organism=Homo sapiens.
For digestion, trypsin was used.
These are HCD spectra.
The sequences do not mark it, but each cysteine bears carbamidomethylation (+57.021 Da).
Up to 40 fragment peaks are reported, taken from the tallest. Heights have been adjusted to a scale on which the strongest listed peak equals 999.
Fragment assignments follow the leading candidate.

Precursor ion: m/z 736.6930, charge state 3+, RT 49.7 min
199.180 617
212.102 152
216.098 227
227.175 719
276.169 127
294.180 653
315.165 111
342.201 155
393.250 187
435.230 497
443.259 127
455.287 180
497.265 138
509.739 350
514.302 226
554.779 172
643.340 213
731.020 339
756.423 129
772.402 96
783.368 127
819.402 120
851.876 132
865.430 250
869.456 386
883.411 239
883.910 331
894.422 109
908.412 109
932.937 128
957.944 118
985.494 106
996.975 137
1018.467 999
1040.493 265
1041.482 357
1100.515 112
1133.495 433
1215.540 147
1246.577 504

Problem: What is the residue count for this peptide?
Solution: The peptide is 19 residues long.

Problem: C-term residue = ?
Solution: K (lysine).

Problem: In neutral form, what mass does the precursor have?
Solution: With 1.00728 as the proton mass, (m/z − 1.00728) × 3 = 2207.057 Da.

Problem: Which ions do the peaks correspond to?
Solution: 276.169 = y2-H2O+, 294.180 = y2+, 315.165 = int. SQV, 342.201 = int. EIV, 393.250 = y3+, 443.259 = b4+, 497.265 = y8++, 514.302 = b5+, 554.779 = y9++, 643.340 = b6+, 731.020 = precursor-NH3+++, 756.423 = b7+, 783.368 = y13++, 851.876 = b15++, 865.430 = y7+, 883.411 = y15++, 883.910 = y15++ M+1, 908.412 = b16++, 932.937 = y16++, 957.944 = b17++, 985.494 = b9+, 996.975 = y17++, 1040.493 = y18++, 1100.515 = b10+, 1215.540 = b11+

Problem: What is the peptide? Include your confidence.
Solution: KSQVAELNDDDKDDEIVFK
Confidence: very strong
Alternative assignments: none close

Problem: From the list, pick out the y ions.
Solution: y2, y3, y7, y8, y9, y13, y15, y16, y17 and y18.

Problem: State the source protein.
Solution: MKI67 FHA domain-interacting nucleolar phosphoprotein (NIFK, Q9BYG3), residues 246 to 264.

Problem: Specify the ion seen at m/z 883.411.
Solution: The ion y15++ gives the peak at m/z 883.411; it corresponds to the last 15 residues (AELNDDDKDDEIVFK), charge 2+.

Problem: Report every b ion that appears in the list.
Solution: b4, b5, b6, b7, b9, b10, b11, b15, b16 and b17.